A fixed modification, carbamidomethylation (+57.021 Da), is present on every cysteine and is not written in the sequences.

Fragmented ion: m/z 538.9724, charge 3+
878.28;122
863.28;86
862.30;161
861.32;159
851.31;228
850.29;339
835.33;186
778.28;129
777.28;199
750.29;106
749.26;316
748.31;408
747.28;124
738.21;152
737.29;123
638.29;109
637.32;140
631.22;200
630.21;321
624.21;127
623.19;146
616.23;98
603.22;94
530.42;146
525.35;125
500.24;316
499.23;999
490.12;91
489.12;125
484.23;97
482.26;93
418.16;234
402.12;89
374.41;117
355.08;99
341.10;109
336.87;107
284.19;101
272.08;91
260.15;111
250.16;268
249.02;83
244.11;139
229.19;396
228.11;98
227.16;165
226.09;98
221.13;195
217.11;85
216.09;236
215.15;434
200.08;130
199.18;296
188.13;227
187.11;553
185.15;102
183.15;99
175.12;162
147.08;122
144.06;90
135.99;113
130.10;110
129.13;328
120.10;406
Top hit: LKLPGEVTFMPLNR - 0.99
Molecular formula: C74H123N19O19S
Bonds covered: 8 of 13
Stretches of unproven order: L1-L3, P4-E6, L12-N13
What each peak is:
120.10,immonium F
175.12,y1
272.08,y2-17
355.08,b3
402.12,y3
489.12,y8(2+)
499.23,y4
500.24,y4 13C
630.21,y5
737.29,b7
777.28,y6
778.28,y6 13C
878.28,y7

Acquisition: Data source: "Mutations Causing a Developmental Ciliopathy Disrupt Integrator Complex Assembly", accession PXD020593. Species in the dataset: Drosophila melanogaster and Homo sapiens. The sample: strain: S2. The protease here was trypsin. MS instrument: Orbitrap Fusion. Expect fragment mass errors of up to 0.5 m/z.